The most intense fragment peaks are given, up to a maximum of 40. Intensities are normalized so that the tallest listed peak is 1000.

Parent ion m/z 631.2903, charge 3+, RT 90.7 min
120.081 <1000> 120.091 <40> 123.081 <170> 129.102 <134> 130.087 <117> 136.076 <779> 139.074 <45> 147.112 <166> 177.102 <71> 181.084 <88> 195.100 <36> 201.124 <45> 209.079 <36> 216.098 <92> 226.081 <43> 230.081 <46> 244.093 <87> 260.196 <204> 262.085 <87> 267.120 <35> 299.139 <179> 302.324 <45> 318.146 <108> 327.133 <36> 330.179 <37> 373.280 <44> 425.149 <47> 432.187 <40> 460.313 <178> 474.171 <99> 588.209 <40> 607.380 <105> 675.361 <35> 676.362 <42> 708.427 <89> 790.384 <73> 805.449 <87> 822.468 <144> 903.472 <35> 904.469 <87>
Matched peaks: 147.11 is y1 +K, 260.20 is y2 +L, 373.28 is y3 +I, 460.31 is y4 +S, 607.38 is y5 +F, 708.43 is y6 +T, 822.47 is y7 +N, 327.13 is b2 +YY, 474.17 is b3 +M[Oxidation], 588.21 is b4 +N, 129.10 is y1-18, 130.09 is y1-17, 805.45 is y7-17, 299.14 is a2, 201.12 is int(SI), 216.10 is int(NT), 262.09 is int(M[Oxidation]N), 425.15 is int(YM[Oxidation]N), 120.08 is immonium F, 136.08 is immonium Y
Assignment: YYM[Oxidation]NYDGFNTFSILK
Certainty: 0.99
Modified residues: oxidation on M3 | Monoisotopic mass: 1890.8498 Da | Mass error: -0.4 ppm | Share of listed intensity explained: 75% | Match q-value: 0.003 | Protein: Major urinary protein 3 (Mup3, P04939) | Protein's organism: Mus musculus | Precursor neutral mass: 1890.849 Da | Order not shown by the fragments: Y5-F8

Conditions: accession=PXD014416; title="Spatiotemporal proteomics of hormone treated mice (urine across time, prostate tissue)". The sample was prepared from Mus musculus. Sample conditions: material: urine; treatment: untreated (before hormone pellet); time: 0 weeks. The peptides result from digestion with trypsin. Precursors were fragmented using HCD; instrument: Q Exactive.